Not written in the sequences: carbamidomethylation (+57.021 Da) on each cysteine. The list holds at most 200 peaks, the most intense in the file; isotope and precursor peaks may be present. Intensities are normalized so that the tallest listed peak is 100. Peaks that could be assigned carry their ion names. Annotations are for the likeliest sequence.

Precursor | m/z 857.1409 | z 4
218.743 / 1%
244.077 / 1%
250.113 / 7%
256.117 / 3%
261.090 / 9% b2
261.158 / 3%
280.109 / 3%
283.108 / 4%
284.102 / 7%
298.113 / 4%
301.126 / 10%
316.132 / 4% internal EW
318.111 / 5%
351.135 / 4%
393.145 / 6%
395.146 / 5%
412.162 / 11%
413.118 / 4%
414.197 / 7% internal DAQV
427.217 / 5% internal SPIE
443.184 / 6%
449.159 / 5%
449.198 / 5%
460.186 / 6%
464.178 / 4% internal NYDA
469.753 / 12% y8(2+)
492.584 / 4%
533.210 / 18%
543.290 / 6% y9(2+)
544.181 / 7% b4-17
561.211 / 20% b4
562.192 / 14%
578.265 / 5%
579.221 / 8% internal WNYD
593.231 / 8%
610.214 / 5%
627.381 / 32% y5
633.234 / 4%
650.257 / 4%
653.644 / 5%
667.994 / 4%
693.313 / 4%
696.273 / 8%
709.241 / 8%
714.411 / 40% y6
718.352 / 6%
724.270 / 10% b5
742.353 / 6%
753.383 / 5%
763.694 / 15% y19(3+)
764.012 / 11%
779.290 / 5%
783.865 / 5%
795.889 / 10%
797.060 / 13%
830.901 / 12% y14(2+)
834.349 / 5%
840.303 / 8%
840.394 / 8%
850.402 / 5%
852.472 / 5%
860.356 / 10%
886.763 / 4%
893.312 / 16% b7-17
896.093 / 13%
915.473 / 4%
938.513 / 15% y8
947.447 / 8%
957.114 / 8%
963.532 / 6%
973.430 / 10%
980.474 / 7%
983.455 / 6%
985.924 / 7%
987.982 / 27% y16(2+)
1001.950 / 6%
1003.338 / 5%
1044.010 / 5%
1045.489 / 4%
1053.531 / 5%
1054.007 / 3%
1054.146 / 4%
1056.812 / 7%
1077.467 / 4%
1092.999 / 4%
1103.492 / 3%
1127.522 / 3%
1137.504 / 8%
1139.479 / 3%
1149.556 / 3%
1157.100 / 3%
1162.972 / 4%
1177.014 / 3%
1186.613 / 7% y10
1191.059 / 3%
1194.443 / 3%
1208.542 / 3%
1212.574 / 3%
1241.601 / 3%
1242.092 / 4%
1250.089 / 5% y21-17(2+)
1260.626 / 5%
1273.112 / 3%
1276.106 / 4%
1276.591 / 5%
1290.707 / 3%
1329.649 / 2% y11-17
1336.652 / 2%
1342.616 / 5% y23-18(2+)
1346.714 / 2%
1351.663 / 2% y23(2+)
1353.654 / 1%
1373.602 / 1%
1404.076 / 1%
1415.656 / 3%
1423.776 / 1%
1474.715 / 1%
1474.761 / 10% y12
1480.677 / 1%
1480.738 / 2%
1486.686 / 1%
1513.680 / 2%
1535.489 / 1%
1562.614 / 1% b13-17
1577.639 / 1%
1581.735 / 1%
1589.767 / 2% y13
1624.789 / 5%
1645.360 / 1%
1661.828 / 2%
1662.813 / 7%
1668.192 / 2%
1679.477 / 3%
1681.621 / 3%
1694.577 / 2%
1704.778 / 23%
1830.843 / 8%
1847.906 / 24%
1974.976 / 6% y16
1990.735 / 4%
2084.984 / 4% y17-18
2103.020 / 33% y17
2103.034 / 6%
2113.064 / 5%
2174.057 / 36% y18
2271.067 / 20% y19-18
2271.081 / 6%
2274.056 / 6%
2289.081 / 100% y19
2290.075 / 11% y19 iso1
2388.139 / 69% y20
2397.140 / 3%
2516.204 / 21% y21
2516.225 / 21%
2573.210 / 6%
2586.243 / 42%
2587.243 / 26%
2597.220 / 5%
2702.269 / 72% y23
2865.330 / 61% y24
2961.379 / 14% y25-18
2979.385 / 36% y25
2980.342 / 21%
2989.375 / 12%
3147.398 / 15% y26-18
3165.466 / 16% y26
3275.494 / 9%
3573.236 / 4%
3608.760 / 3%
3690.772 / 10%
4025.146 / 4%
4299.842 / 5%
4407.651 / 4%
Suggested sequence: MEWNYDAQVN(+0.98)AQQWADKCTFSHSPIELR, 0.70 or MEWNYDAQVNAQ(+0.98)QWADKCTFSHSPIELR, 0.05 or MEWNYDAQ(+0.98)VNAQQWADKCTFSHSPIELR, 0.05 or MEWN(+0.98)YDAQVNAQQWADKCTFSHSPIELR, 0.05
Taxon: Mus musculus
Measured neutral mass: 3424.534 Da

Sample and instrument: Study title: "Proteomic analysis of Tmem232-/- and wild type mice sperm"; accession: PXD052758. Source organism: Mus musculus. Sample details: material: sperm from caudal epididymis; time: 8 weeks old; multiplexed genotypes: Tmem232 knockout and wild type. The sample was digested using trypsin. Measurements were performed with timsTOF Pro as the instrument. Fragment m/z values are singly charged equivalents where a charge could be assigned, and as recorded otherwise.